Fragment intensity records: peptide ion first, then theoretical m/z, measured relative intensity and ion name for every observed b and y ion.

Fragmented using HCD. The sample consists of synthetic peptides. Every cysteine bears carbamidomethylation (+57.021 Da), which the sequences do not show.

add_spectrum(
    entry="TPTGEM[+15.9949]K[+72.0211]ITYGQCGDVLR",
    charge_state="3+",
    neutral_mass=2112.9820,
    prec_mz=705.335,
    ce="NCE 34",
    mz_values=[175.119, 199.108, 288.203, 300.155, 357.177, 387.271, 417.189, 634.297, 833.371, 847.409, 904.431],
    intensity_values=[100, 11, 9, 36, 23, 11, 12, 15, 43, 43, 11],
    assignment=["y1", "b2", "y2", "b3", "b4", "y3", "b7²⁺", "b11²⁺", "b7", "y7", "y8"]
)

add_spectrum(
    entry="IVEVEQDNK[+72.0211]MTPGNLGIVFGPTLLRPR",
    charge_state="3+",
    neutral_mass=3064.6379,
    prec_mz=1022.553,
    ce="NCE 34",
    mz_values=[175.119, 213.160, 272.172, 342.202, 426.774, 428.273, 441.271, 455.285, 528.819, 570.313, 578.353, 634.896, 654.441, 663.406, 698.372, 719.948, 755.489, 776.970, 805.480, 813.399, 852.541, 854.007, 904.531, 909.563, 970.051, 1056.631, 1070.109, 1127.130, 1155.700, 1184.644, 1248.673, 1268.784, 1313.194, 1319.693, 1325.805, 1362.729, 1427.250, 1476.784, 1707.006],
    intensity_values=[9, 74, 13, 67, 6, 2, 12, 20, 21, 4, 19, 2, 1, 8, 2, 5, 1, 2, 6, 3, 3, 100, 46, 8, 66, 6, 30, 77, 6, 47, 45, 2, 54, 3, 2, 23, 30, 6, 4],
    assignment=["y1", "b2", "y2", "b3", "y7²⁺", "y3", "b4", "y8²⁺", "y9²⁺", "b5", "y10²⁺", "y11²⁺", "y5", "y12²⁺", "b6", "y13²⁺", "y6", "y14²⁺", "y15²⁺", "b7", "y7", "y16²⁺", "y17²⁺", "y8", "y18²⁺", "y9", "y19²⁺", "y20²⁺", "y10", "y21²⁺", "y22²⁺", "y11", "y23²⁺", "b24²⁺", "y12", "y24²⁺", "y25²⁺", "y26²⁺", "y16"]
)

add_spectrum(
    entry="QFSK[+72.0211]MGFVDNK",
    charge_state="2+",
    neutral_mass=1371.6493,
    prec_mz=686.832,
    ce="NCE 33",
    mz_values=[147.113, 261.156, 276.134, 363.166, 376.176, 376.183, 475.251, 505.752, 622.320, 679.341, 810.381, 1010.498, 1097.530, 1244.598],
    intensity_values=[42, 100, 22, 19, 71, 71, 41, 5, 20, 100, 93, 26, 64, 10],
    assignment=["y1", "y2", "b2", "b3", "b6²⁺", "y3", "y4", "y8²⁺", "y5", "y6", "y7", "y8", "y9", "y10"]
)

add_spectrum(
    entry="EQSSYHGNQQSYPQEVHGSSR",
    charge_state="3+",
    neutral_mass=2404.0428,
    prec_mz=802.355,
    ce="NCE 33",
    mz_values=[136.073, 175.119, 258.108, 262.151, 272.135, 321.670, 349.183, 406.204, 450.220, 498.746, 543.263, 580.278, 623.758, 642.332, 732.295, 771.374, 899.433, 903.359, 905.914, 987.446, 996.486, 1031.418, 1074.478, 1159.549, 1246.508, 1246.581, 1409.572],
    intensity_values=[22, 5, 5, 2, 7, 2, 3, 14, 3, 35, 24, 4, 3, 18, 3, 18, 12, 3, 7, 2, 100, 8, 4, 4, 5, 6, 6],
    assignment=["immonium Y", "y1", "b2", "y2", "y5²⁺", "y6²⁺", "y3", "y4", "y8²⁺", "y9²⁺", "y5", "y10²⁺", "b11²⁺", "y6", "b6", "y7", "y8", "b8", "y16²⁺", "y17²⁺", "y9", "b9", "y19²⁺", "y10", "b11", "y11", "b12"]
)

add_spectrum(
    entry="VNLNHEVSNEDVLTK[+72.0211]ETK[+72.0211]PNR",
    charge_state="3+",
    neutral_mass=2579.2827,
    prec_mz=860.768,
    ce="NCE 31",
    mz_values=[175.119, 214.119, 289.162, 327.203, 344.193, 354.177, 386.215, 504.249, 508.772, 559.296, 568.770, 578.305, 586.331, 615.838, 626.284, 675.818, 687.378, 707.347, 782.884, 806.416, 816.421, 882.942, 887.945, 893.448, 947.463, 1007.490, 1016.537, 1117.585, 1127.551, 1136.533, 1146.571, 1230.669, 1251.560, 1329.737, 1350.628, 1463.713, 1564.760, 1774.882],
    intensity_values=[38, 10, 5, 3, 2, 1, 100, 1, 4, 7, 2, 2, 23, 4, 39, 9, 27, 19, 5, 28, 53, 2, 2, 6, 1, 2, 17, 51, 3, 7, 1, 20, 26, 1, 14, 6, 2, 1],
    assignment=["y1", "b2", "y2", "b3", "y5²⁺", "b6²⁺", "y3", "b9²⁺", "y7²⁺", "y8²⁺", "b10²⁺", "b5", "y4", "y9²⁺", "b11²⁺", "b12²⁺", "y5", "b6", "b14²⁺", "b7", "y6", "b15²⁺", "y14²⁺", "b8", "b16²⁺", "b9", "y7", "y8", "y18²⁺", "b10", "b19²⁺", "y9", "b11", "y10", "b12", "b13", "b14", "y14"]
)

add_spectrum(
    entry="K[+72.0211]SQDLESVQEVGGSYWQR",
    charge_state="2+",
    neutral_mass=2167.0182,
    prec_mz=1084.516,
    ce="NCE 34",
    mz_values=[175.119, 288.155, 416.214, 489.257, 531.241, 652.320, 739.352, 796.374, 853.395, 952.464, 1081.506, 1209.565, 1308.633, 1395.665, 1524.708, 1637.792],
    intensity_values=[58, 25, 29, 16, 29, 14, 21, 20, 100, 55, 43, 74, 17, 64, 45, 11],
    assignment=["y1", "b2", "b3", "y3", "b4", "y4", "y5", "y6", "y7", "y8", "y9", "y10", "y11", "y12", "y13", "y14"]
)

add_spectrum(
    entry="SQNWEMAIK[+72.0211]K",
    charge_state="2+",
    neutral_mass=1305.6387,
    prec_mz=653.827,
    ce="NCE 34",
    mz_values=[147.113, 216.098, 330.141, 347.229, 460.313, 531.350, 662.391, 791.433, 977.512, 1091.555],
    intensity_values=[44, 100, 21, 96, 34, 33, 48, 58, 31, 55],
    assignment=["y1", "b2", "b3", "y2", "y3", "y4", "y5", "y6", "y7", "y8"]
)

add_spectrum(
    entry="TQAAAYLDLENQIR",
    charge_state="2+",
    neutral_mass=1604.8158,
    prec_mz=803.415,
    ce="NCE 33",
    mz_values=[175.119, 230.114, 288.203, 301.151, 372.188, 443.225, 444.233, 606.288, 719.372, 887.458, 947.483, 1163.605],
    intensity_values=[18, 10, 1, 8, 10, 10, 2, 100, 65, 3, 1, 1],
    assignment=["y1", "b2", "y2", "b3", "b4", "b5", "y7²⁺", "b6", "b7", "y7", "b9", "y9"]
)